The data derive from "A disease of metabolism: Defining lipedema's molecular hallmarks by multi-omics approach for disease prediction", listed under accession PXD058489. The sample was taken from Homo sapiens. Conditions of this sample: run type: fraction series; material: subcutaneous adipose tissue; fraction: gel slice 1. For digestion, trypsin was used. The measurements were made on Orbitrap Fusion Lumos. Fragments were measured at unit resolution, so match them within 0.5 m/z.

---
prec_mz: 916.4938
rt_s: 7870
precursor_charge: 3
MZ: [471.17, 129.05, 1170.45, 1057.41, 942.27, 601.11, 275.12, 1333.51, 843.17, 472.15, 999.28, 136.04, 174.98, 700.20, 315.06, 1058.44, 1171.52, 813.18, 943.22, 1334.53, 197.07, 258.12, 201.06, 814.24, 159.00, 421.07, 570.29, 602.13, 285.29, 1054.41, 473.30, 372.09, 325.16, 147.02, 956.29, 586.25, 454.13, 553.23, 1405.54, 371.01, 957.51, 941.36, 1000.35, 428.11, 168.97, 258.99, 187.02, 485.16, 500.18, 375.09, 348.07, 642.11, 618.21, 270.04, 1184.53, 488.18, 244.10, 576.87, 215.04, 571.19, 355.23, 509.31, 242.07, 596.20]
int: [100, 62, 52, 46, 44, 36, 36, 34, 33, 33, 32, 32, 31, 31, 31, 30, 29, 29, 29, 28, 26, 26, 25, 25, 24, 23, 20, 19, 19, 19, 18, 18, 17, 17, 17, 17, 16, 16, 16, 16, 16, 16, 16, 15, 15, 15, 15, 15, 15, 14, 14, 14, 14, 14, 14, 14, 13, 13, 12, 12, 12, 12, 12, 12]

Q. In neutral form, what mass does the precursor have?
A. That works out to 2746.460 Da: (m/z − 1.00728) × 3.

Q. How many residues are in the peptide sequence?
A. It has 25 residues.

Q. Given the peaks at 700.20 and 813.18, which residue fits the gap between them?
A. Observed 112.98, residue mass 113.08, matched to leucine or isoleucine (L/I).

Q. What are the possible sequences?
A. SRDIEVLEGM[+15.9949]SLFAELSGNLVPVKK
Chance of being right: 99%
Runners-up: none in contention

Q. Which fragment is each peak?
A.
y1-18: 129.05
y1: 147.02
b2: 244.10
y2-17: 258.12
y2: 275.12
b4-18 or y4-17: 454.13
y4: 471.17
b9^2+: 500.18
y5-17: 553.23
y5: 570.29
b5: 601.11
b5 M+1: 602.13
b6: 700.20
b7: 813.18
y9: 941.36
b8: 942.27
b8 M+1: 943.22
b9: 999.28
b9 M+1: 1000.35
y10: 1054.41